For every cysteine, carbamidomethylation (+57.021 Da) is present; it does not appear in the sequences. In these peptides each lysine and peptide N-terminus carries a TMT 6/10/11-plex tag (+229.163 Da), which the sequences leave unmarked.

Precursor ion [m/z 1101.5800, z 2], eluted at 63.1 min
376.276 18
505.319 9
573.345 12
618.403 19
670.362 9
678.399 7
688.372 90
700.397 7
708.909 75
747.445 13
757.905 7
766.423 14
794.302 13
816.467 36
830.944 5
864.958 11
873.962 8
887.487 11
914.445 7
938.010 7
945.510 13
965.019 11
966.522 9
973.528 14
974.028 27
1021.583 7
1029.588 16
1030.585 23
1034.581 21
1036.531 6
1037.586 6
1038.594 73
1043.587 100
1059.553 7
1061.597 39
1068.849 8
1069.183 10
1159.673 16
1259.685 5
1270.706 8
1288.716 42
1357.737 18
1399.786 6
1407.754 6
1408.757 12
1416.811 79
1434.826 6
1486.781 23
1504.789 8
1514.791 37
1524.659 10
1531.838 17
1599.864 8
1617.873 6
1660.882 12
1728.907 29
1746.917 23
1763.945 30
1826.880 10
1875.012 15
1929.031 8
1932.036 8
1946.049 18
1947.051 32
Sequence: TIEDKNES[Phospho]ELEK
Match confidence: 99%
Calculated monoisotopic mass: 2201.1437 Da; Matched intensity: 52%; Bonds covered: 8 of 11; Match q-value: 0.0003; Source protein: Uncharacterized protein (PF3D7_1327300, A0A5K1K8E0); Neutral mass: 2201.145 Da
Assigned peaks:
376.28: y1
505.32: y2
618.40: y3
747.45: y4
914.45: y5
1514.79: y8
757.91: y8++
573.35: b3
688.37: b4
1159.67: b6
1288.72: b7
1826.88: b11
816.47: y5-H3PO4
945.51: y6-H3PO4
1059.55: y7-H3PO4
1416.81: y8-H3PO4
708.91: y8-H3PO4++
1531.84: y9-H3PO4
766.42: y9-H3PO4++
1660.88: y10-H3PO4
830.94: y10-H3PO4++
887.49: y11-H3PO4++
670.36: b4-H2O
1270.71: b7-H2O
1357.74: b8-H3PO4
1486.78: b9-H3PO4
1599.86: b10-H3PO4
1728.91: b11-H3PO4
864.96: b11-H3PO4++

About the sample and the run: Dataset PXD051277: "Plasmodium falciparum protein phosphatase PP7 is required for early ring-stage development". The origin of the sample is Plasmodium falciparum 3D7. Sample details: strain: 3D7 DiCre PP7-HA:loxP; material: schizonts (saponin-lysed parasite pellet); medium: RPMI 1640 with Albumax II in human erythrocytes; extract: SMOAC phosphopeptide enrichment, basic reversed-phase fractionation; tmt channels: vehicle (DMSO) vs rapamycin-induced PP7 disruption, 5 each; fraction: fraction 4. Proteolysis was carried out with trypsin. The spectra come from Orbitrap Eclipse, and fragmentation was by CID.